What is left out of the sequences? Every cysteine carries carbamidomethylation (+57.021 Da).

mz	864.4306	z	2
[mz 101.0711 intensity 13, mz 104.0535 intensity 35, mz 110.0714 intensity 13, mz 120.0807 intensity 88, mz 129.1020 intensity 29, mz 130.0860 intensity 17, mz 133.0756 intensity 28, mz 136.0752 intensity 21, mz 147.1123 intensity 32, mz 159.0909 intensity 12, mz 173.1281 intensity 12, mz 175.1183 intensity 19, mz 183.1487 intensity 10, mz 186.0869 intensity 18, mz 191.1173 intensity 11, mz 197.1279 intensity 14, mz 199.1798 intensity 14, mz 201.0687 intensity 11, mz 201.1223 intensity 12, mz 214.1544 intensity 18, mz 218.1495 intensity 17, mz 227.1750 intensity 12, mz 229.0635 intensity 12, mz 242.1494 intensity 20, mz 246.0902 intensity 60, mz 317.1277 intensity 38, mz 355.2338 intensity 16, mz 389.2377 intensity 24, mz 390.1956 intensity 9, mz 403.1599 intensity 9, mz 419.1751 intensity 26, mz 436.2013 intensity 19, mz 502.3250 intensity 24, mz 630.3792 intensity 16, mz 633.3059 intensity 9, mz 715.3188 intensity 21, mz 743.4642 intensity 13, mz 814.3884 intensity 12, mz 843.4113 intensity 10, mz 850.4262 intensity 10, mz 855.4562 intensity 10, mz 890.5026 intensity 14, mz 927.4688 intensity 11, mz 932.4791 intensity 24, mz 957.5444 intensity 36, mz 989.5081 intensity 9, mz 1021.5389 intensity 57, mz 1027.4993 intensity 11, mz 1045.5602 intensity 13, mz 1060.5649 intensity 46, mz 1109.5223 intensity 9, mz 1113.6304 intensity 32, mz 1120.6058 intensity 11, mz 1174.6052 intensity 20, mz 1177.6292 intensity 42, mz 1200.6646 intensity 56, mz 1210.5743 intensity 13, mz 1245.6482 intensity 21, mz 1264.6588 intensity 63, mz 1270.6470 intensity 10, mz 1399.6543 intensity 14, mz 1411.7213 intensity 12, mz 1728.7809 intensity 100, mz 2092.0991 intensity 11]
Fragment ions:
120.08 immonium F
1264.66 y11
246.09 b2
1021.54 y8
1200.66 y11-CH4SO
1177.63 y10
317.13 b3
957.54 y8-CH4SO
104.05 immonium M
1113.63 y10-CH4SO
147.11 y1
129.10 y1-H2O
389.24 y3
502.33 y4
130.09 y1-NH3
355.23 internal LQL
630.38 y5
890.50 y7
101.07 immonium Q
743.46 y6
1411.72 y12
229.06 b2-NH3
1120.61 y9
Best hit: MNAFSGVMM(ox)LQLLEK
Estimated probability: 0.95
Theoretical neutral mass: 1726.8456 Da | Mass error: +0.6 ppm | Intensity explained: 51% | Protein's organism: Homo sapiens | Neutral mass: 1726.847 Da | Order not fixed by the main ion series: M1-N2, L13-E14

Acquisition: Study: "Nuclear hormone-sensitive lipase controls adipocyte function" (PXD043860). Taxonomy: Homo sapiens. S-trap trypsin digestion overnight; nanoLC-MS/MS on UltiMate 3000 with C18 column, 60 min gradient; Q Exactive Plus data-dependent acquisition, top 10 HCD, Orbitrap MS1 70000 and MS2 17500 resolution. The protease used was trypsin. Processing: isotope clusters collapsed and converted to charge 1; other peaks left as measured.